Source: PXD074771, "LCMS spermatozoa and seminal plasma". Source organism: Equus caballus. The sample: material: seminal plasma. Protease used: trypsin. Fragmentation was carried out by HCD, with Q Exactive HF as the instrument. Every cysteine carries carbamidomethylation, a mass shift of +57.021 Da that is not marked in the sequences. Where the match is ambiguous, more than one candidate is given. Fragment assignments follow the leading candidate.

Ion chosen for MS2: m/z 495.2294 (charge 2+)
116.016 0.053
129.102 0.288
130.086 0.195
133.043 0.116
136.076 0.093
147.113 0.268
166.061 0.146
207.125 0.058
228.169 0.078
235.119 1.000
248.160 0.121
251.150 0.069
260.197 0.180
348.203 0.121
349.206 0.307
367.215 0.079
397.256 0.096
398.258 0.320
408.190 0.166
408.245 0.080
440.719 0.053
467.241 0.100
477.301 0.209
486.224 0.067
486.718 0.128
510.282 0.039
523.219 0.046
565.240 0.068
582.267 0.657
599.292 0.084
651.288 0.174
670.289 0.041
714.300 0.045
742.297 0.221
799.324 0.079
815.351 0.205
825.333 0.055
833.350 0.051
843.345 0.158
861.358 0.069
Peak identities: {"129.102": "y1-H2O+", "130.086": "y1-NH3+", "133.043": "imm C(cam)", "136.076": "imm Y", "147.113": "y1+", "248.160": "y2+", "408.190": "y3+", "467.241": "b3+", "486.224": "precursor-H2O++", "486.718": "precursor-NH3++", "523.219": "y4+", "565.240": "b4-NH3+", "582.267": "b4+", "670.289": "y5+", "714.300": "a5+", "742.297": "b5+", "815.351": "a6+", "825.333": "b6-H2O+", "833.350": "y6+", "843.345": "b6+"}
Candidate: RYFDCTK
Probability: 99%
Modified residues: only the fixed ones
Chemical formula: C43H64N12O13S
Mass error: +0.6 ppm
Intensity explained: 48%
Bond coverage: 6 of 6
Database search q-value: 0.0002
Precursor neutral mass: 988.444 Da